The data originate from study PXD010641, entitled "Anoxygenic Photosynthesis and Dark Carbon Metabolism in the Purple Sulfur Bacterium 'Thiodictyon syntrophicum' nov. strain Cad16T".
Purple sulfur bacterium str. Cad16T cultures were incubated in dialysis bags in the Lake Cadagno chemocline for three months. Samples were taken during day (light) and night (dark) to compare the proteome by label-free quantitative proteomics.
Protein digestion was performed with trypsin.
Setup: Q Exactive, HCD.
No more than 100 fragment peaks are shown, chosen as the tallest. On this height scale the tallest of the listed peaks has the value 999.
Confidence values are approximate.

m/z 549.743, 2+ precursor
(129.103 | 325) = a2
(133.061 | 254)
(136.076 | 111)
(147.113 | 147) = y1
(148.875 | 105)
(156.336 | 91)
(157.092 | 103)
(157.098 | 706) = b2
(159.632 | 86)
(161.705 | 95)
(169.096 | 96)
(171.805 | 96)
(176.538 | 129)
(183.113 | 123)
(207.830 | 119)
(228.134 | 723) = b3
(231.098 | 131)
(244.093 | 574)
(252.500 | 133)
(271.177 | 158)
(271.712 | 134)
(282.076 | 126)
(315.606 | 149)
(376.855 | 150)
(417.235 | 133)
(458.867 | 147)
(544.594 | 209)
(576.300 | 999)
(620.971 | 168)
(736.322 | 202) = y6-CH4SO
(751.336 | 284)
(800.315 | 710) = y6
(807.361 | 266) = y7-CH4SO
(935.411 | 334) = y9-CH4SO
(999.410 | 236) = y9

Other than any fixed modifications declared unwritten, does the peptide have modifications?
Yes, it has oxidation on M7 and oxidation on M9.

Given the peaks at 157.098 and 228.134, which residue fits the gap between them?
Delta = 71.036; match: alanine (A) (residue mass 71.037).

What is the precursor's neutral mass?
It comes to 1097.471 Da, via (m/z − 1.00728) × 2.

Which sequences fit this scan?
VGAATEM(+15.99)EM(+15.99)K, 99%